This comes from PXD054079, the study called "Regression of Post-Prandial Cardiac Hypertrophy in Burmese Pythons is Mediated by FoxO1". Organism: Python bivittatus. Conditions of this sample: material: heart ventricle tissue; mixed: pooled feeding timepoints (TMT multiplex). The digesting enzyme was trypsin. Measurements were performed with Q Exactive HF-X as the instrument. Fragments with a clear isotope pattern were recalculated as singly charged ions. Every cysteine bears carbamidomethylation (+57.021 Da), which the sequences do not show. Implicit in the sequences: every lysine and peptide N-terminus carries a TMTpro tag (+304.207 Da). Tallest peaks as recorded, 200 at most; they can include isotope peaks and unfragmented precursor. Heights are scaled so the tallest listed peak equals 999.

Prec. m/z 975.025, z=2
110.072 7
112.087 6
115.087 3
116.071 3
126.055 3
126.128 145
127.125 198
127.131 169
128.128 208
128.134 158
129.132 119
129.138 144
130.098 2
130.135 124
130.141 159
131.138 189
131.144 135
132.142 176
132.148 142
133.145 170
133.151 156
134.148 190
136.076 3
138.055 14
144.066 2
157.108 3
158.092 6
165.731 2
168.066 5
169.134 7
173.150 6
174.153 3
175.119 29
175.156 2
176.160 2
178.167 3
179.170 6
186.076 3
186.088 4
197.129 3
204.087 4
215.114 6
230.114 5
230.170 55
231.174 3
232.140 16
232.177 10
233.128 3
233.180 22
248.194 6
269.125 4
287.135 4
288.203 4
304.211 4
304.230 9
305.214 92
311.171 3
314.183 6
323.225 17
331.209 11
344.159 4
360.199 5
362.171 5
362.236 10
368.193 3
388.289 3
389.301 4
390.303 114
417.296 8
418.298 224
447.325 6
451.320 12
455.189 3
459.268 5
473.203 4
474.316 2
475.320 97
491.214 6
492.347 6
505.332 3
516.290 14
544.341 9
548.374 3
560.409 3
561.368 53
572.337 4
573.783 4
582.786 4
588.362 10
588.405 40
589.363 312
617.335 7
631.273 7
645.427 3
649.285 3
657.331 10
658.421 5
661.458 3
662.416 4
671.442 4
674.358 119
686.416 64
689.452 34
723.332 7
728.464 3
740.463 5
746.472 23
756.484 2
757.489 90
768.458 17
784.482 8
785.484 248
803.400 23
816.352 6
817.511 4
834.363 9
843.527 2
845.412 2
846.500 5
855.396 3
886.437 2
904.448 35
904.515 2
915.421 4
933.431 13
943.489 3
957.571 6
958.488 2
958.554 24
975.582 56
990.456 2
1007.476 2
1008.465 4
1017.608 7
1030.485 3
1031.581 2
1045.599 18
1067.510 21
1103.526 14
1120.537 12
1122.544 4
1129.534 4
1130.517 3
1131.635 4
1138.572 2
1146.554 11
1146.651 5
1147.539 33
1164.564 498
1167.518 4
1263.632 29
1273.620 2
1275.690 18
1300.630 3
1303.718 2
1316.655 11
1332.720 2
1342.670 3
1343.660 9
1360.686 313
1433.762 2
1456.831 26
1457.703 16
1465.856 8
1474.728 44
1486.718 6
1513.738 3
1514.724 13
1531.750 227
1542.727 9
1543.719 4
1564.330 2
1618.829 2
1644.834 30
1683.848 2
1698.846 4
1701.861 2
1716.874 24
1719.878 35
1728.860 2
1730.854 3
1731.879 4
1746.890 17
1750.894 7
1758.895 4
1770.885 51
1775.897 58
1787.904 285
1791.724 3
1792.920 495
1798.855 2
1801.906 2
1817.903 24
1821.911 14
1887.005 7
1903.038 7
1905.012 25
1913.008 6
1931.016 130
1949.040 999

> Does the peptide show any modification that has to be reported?
No modifications to list.

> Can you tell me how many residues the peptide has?
The peptide is 16 residues long.

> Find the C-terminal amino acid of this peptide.
Arginine (R)

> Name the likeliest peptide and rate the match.
- IGNPVPYTEGTGQVGR (99%)

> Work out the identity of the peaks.
175.119: y1 | 232.140: y2 | 331.209: y3 | 459.268: y4 | 516.290: y5 | 617.335: y6 | 674.358: y7 | 803.400: y8 | 904.448: y9 | 1067.510: y10 | 1164.564: y11 | 582.786: y11++ | 1263.632: y12 | 1360.686: y13 | 1474.728: y14 | 1531.750: y15 | 418.298: b1 | 475.320: b2 | 589.363: b3 | 686.416: b4 | 785.484: b5 | 1045.599: b7 | 1146.651: b8 | 1275.690: b9 | 1332.720: b10 | 1433.762: b11 | 1618.829: b13 | 157.108: y1-H2O | 158.092: y1-NH3 | 215.114: y2-NH3 | 314.183: y3-NH3 | 657.331: y7-NH3 | 886.437: y9-H2O | 1146.554: y11-H2O | 1147.539: y11-NH3 | 573.783: y11-H2O++ | 1342.670: y13-H2O | 1343.660: y13-NH3 | 1457.703: y14-NH3 | 1513.738: y15-H2O | 1514.724: y15-NH3 | 572.337: b3-NH3 | 768.458: b5-NH3 | 390.303: a1 | 447.325: a2 | 561.368: a3 | 658.421: a4 | 757.489: a5 | 1017.608: a7 | 1949.040: p | 169.134: int. PV-CO | 186.088: int. GQ | 197.129: int. PV | 269.125: int. GNP | 287.135: int. TGQ | 311.171: int. NPV | 344.159: int. GTGQ | 362.171: int. PYT | 368.193: int. GNPV | 491.214: int. PYTE | 649.285: int. PYTEGT | 112.087: immonium R-NH3 | 136.076: immonium Y | 305.214: cleaved tag | 126.128: reporter | 127.125: reporter | 127.131: reporter | 128.128: reporter | 128.134: reporter | 129.132: reporter | 129.138: reporter | 130.135: reporter | 130.141: reporter | 131.138: reporter | 131.144: reporter | 132.142: reporter | 132.148: reporter | 133.145: reporter | 133.151: reporter | 134.148: reporter